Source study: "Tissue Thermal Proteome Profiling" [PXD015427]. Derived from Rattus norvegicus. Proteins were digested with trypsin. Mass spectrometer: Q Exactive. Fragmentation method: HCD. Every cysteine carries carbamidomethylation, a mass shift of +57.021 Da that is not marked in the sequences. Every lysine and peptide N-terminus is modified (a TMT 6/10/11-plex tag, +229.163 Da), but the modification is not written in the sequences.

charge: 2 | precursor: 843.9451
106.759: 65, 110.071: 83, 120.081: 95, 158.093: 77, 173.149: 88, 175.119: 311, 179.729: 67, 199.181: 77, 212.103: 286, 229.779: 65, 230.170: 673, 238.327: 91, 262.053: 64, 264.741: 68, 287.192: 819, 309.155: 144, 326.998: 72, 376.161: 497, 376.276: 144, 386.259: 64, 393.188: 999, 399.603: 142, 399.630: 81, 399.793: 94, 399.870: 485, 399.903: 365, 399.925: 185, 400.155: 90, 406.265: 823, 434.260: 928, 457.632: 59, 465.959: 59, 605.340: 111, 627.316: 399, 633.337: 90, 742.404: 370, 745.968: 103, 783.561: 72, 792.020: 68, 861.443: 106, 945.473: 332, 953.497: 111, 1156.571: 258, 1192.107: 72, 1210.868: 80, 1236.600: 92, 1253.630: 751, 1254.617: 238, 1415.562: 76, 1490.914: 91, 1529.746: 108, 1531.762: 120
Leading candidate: GFPPNPNILDW[+31.9898]R, probable
Mods: dioxidation on W11
Formula: C75[13C]4H116N19[15N]O21
Theoretical neutral mass: 1685.8728 Da
Explained intensity: 68%
Backbone bonds with an ion: 7 of 11
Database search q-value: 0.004
Protein: Serum amyloid P-component (Apcs, P23680)
Position in protein: 195-206
Species: Rattus norvegicus
Residues whose order the peaks leave open: P4-N5, P6-N7, I8-D10
Annotated peaks: y1 175.119, y2 393.188, y7 945.473, y9 1156.571, y10 1253.630, y10^2+ 627.316, b1 287.192, b2 434.260, b5 742.404, b7 953.497, y1-17 158.093, y2-17 376.161, y10-17 1236.600, a2 406.265, internal PN 212.103, internal PPN 309.155, internal PPNPNI 633.337, imm F 120.081, cleaved tag 230.170